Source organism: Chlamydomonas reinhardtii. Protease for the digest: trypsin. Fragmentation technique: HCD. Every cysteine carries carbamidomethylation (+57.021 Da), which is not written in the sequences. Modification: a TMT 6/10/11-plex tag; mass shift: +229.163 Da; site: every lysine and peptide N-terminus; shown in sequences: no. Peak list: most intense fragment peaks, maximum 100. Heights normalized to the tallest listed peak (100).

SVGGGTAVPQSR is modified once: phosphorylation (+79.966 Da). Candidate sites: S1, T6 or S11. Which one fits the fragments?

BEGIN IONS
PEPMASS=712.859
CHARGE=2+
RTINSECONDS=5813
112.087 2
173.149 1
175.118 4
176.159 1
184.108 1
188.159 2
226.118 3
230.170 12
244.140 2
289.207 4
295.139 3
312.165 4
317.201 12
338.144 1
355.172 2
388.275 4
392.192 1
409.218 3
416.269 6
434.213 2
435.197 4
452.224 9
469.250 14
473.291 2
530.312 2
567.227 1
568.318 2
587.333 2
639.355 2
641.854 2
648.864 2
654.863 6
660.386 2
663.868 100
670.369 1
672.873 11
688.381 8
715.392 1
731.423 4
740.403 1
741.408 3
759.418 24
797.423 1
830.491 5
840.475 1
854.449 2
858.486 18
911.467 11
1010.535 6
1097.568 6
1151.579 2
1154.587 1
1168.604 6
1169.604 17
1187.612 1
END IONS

The observation of b(6) at 688.381, b(7) at 759.418 and b(8) at 858.486 is consistent with S11 and inconsistent with T6. Ion(s) b(1) at 317.201, b(7) at 759.418 and b(8) at 858.486: match for S11, no match for S1. The modification resides on S11; written in full, SVGGGTAVPQS[Phospho]R.

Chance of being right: 0.99
Labelled peaks:
| m/z | ion |
|---|---|
| 112.09 | immonium R-NH3 |
| 175.12 | y(1) |
| 226.12 | int PQ |
| 230.17 | intact tag |
| 244.14 | y(2)-H3PO4 |
| 289.21 | a(1) |
| 317.20 | b(1) |
| 388.28 | a(2) |
| 416.27 | b(2) |
| 469.25 | y(4)-H3PO4 |
| 473.29 | b(3) |
| 530.31 | b(4) |
| 567.23 | y(4) |
| 568.32 | y(5)-H3PO4 |
| 587.33 | b(5) |
| 639.36 | y(6)-H3PO4 |
| 660.39 | a(6) |
| 663.87 | precursor-H3PO4++ |
| 670.37 | b(6)-H2O |
| 688.38 | b(6) |
| 731.42 | a(7) |
| 740.40 | y(7)-H3PO4 |
| 741.41 | b(7)-H2O |
| 759.42 | b(7) |
| 797.42 | y(8)-H3PO4 |
| 830.49 | a(8) |
| 840.48 | b(8)-H2O |
| 854.45 | y(9)-H3PO4 |
| 858.49 | b(8) |
| 911.47 | y(10)-H3PO4 |
| 1010.54 | y(11)-H3PO4 |